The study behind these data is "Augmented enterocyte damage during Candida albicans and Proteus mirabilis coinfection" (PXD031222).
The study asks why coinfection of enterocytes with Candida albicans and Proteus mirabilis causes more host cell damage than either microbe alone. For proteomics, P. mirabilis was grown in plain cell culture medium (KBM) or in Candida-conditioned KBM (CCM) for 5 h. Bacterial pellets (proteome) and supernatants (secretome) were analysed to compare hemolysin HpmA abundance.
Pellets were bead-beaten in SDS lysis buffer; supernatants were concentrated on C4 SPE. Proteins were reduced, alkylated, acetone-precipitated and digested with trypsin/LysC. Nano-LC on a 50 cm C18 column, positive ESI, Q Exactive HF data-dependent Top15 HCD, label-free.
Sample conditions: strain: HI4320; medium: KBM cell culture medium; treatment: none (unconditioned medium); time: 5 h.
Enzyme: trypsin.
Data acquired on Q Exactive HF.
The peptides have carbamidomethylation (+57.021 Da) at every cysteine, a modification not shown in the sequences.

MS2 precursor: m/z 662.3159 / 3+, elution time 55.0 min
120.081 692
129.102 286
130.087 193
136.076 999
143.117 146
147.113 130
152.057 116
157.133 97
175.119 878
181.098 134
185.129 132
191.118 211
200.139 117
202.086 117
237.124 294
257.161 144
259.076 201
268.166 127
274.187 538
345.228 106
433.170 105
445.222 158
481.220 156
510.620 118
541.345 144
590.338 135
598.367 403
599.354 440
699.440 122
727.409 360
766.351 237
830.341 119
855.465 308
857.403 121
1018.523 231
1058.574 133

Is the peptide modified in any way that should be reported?
Yes, it is modified: cyclisation to pyroglutamate on the N-terminus and oxidation on M2.

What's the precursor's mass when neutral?
1983.926 Da, found by subtracting 1.00728 from the m/z and multiplying the difference by 3.

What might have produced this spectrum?
(pyro)-QM(ox)LHTGYHYQEGPVAVR
Reliability: 0.99

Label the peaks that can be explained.
136.076 -> imm(Y) | 175.119 -> y1 | 257.161 -> y2-17 | 259.076 -> b2 | 268.166 -> PVA internal | 274.187 -> y2 | 345.228 -> y3 | 445.222 -> b4-64 | 541.345 -> y5 | 598.367 -> y6 | 727.409 -> y7 | 766.351 -> b7-64 | 830.341 -> b7 | 855.465 -> y8 | 1018.523 -> y9

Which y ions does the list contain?
y1, y2, y3, y5, y6, y7, y8 and y9.

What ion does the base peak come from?
It is imm(Y) at m/z 136.076: the immonium ion of tyrosine.